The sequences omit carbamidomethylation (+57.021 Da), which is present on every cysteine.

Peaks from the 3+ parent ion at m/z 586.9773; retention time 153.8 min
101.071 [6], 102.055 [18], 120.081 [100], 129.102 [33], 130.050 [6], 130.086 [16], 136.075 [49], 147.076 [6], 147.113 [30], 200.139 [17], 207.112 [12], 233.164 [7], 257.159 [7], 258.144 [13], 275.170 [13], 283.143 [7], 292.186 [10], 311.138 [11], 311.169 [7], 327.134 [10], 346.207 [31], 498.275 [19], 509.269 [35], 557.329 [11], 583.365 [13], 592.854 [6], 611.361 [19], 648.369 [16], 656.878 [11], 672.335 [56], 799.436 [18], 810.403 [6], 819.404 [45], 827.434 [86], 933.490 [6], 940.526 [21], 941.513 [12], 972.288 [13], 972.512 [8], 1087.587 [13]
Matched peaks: Imm-F (120.081), b(7) (827.434), y(5) (672.335), Imm-Y (136.075), y(6) (819.404), y(4) (509.269), y(1)-18 (129.102), y(3) (346.207), y(1) (147.113), b(8) (940.526), b(5) (611.361), b(4) (498.275), a(7) (799.436), Imm-E (102.055), a(2) (200.139), y(1)-17 (130.086), y(2)-17 (258.144), b(9) (1087.587), a(5) (583.365), y(2) (275.170), internal FY (311.138), internal YY (327.134), internal FY-28 (283.143), y(2)-18 (257.159), b(7)-17 (810.403), Imm-Q (101.071)
Peptide: NLRNISELFYYAQK
Reliability: near certain
Modified residues: none
Matched intensity: 84%
Bonds covered: 9 of 13
From protein: Mitochondrial Rho GTPase 2 (RHOT2, Q8IXI1)
Species: Homo sapiens
Observed mass: 1757.910 Da
Order taken from the database: N1-N4, S6-E7

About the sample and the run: In terms of species, the sample is from Homo sapiens. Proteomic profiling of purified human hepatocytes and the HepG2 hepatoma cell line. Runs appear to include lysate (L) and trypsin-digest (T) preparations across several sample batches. The proteins were cleaved with trypsin. The data were collected using HCD fragmentation.